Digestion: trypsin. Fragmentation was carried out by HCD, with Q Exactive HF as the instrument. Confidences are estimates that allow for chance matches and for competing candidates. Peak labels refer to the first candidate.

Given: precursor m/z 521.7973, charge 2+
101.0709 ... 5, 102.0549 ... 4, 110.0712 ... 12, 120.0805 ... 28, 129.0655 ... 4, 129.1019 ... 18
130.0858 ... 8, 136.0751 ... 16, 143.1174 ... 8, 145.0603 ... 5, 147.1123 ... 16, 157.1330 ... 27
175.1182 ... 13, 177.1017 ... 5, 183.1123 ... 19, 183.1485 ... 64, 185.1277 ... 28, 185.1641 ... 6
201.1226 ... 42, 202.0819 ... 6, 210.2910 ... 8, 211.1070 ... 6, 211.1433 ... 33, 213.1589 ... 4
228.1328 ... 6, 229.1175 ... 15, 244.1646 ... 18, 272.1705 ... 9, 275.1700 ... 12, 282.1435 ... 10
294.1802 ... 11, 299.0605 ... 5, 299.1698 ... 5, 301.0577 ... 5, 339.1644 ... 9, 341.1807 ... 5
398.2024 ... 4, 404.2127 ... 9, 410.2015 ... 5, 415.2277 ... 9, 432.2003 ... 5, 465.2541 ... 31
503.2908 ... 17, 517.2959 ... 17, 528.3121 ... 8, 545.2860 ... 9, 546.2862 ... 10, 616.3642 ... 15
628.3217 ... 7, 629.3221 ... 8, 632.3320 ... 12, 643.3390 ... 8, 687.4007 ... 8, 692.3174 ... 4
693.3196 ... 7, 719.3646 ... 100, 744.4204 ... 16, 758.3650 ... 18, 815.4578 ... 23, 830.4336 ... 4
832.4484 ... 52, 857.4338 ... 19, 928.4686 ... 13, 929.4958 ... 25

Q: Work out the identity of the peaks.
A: 101.0709 Imm-Q, 102.0549 Imm-E, 175.1182 y1, 183.1485 a2, 211.1433 b2, 465.2541 y8 2+, 503.2908 y4, 632.3320 y5, 719.3646 y6, 832.4484 y7, 929.4958 y8

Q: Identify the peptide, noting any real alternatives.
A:
1. LPISESQIR (99%)

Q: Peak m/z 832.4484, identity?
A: For m/z 832.4484, the assignment is y7: the last 7 residues (ISESQIR), charge 1+.

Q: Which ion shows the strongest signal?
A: It is y6 at m/z 719.3646: the last 6 residues (SESQIR), charge 1+.